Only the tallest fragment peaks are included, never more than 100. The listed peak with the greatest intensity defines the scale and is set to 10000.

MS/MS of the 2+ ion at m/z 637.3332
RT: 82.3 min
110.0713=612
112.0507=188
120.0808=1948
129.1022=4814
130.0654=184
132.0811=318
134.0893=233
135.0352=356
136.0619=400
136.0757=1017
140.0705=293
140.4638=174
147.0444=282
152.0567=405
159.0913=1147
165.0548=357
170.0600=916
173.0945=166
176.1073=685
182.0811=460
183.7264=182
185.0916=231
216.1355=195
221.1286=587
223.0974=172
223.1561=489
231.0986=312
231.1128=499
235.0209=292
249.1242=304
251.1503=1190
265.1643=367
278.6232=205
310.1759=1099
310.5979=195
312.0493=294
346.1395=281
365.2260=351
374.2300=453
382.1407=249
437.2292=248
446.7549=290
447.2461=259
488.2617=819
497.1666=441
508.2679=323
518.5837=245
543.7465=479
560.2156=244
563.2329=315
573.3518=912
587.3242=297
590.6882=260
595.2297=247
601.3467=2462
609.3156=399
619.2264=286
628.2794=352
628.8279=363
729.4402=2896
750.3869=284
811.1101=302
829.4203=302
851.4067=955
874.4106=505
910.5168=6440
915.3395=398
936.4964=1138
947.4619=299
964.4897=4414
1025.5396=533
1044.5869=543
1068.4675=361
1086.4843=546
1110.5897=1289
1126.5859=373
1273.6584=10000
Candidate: FTDPRAYLKY (very strong, 99%)
PTMs: none
Formula: C61H88N14O16
Calculated mass: 1272.6503 Da
Intensity explained: 58%
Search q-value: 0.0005
Source protein: 1-acyl-sn-glycerol-3-phosphate acyltransferase delta (AGPAT4, Q9NRZ5)
Protein's organism: Homo sapiens
Peak annotations:
immonium F 120.0808
immonium Y 136.0757
y1 182.0811
a2 221.1286
b2-H2O 231.1128
b2 249.1242
y2 310.1759
b3-H2O 346.1395
y7-NH3^2 447.2461
int(PRAY) 488.2617
int(PRAYL) 601.3467
prec-NH3^2 628.8279
int(PRAYLK) 729.4402
b7 851.4067
y7 910.5168
a8 936.4964
b8-NH3 947.4619
b8 964.4897
y8 1025.5396
y9 1126.5859
prec 1273.6584

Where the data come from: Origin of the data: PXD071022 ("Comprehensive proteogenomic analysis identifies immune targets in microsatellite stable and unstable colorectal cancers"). Sample origin: Homo sapiens. Recorded for this sample: material: primary tumor tissue (rectum); clinical group: rectum adenocarcinoma; extract: HLA class I peptides (W6/32 immunoprecipitation). Prep note: protease digestion skipped. Instrument for these spectra: Orbitrap Ascend.